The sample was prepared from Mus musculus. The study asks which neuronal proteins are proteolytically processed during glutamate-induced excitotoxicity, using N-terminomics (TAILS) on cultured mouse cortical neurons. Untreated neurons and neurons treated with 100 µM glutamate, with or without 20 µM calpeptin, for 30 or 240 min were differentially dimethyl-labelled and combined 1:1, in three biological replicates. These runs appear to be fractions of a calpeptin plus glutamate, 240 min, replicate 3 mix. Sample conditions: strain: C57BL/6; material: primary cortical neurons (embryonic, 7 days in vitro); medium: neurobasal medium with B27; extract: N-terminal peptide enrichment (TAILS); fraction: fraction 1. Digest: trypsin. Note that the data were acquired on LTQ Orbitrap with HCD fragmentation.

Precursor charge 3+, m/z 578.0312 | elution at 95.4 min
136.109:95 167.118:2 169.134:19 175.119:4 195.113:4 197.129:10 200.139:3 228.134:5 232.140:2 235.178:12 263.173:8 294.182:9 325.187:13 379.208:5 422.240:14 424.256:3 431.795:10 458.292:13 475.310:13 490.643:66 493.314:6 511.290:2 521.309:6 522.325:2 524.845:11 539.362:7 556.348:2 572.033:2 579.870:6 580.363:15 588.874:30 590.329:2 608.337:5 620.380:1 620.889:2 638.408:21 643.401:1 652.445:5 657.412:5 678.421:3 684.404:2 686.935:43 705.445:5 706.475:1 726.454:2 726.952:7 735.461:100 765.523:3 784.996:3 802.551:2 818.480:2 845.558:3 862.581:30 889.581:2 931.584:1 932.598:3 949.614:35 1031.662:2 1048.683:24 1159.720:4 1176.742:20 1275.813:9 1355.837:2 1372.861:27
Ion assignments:
136.109 a1
167.118 internal PP-CO
169.134 internal VP-CO
175.119 y1
195.113 internal PP
197.129 internal VP
200.139 internal VQ-CO
228.134 internal VQ
232.140 y2
235.178 a2
263.173 b2
294.182 internal VPP
325.187 internal PVQ
379.208 y3
422.240 internal PPVQ
424.256 internal PVQV
431.795 y7++
458.292 y12+++
475.310 y8++
490.643 y13+++
511.290 internal PVQVS
521.309 internal PPVQV
524.845 y9++
539.362 y4
556.348 b5
572.033 precursor-H2O+++
579.870 y10-H2O++
580.363 y10-NH3++
588.874 y10++
608.337 internal PPVQVS
638.408 y11++
652.445 y5
678.421 y12-NH3++
684.404 b6
686.935 y12++
726.454 y13-H2O++
726.952 y13-NH3++
735.461 y13++
765.523 y6
784.996 y14++
845.558 y7-NH3
862.581 y7
949.614 y8
1031.662 y9-NH3
1048.683 y9
1159.720 y10-NH3
1176.742 y10
1275.813 y11
1355.837 y12-NH3
1372.861 y12
Proposed peptides:
1) (+32.06)-MVPPVQVSPLIK(+32.06)FGR | 90%
Calculated mass: 1731.0721 Da
Matched intensity: 96%
Bond coverage: 14 of 14
Observed mass: 1731.072 Da
Order not fixed by the main ion series: none